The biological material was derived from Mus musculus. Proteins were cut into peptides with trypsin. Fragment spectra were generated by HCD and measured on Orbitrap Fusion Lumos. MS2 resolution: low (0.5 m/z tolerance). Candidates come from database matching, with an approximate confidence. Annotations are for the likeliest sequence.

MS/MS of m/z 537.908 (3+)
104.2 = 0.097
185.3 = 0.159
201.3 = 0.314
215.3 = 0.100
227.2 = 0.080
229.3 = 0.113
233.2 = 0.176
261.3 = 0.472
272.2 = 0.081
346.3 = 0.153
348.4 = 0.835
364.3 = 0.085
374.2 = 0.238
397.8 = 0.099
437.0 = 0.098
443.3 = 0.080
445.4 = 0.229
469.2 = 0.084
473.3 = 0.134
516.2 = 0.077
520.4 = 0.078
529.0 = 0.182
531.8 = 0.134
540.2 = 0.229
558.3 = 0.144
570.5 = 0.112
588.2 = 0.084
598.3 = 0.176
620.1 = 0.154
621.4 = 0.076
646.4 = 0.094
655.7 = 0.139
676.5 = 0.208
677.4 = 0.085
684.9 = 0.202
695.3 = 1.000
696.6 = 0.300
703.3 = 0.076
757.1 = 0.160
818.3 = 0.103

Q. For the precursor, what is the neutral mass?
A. A neutral mass of 1610.702 Da follows from (m/z − 1.00728) × 3.

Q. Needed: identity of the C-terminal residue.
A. H (histidine).

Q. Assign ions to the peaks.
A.
y2 +AH	227.2
y3 +H	364.3
y5 +SF	598.3
y6 +P	695.3
y6++	348.4
y7++ +V	397.8
y10++ +DDD	570.5
y11++ +V	620.1
y12++ +I	676.5
b2 +ME	261.3
b3 +I	374.2
b4 +V	473.3
b5 +D	588.2
b6 +D	703.3
b7 +D	818.3

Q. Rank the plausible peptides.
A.
1. MEIVDDDVPSFHAH (confidence 99%)

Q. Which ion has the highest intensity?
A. m/z 695.3 is assigned as y6, that is, the last 6 residues (PSFHAH), charge 1+.

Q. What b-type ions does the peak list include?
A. b2, b3, b4, b5, b6 and b7.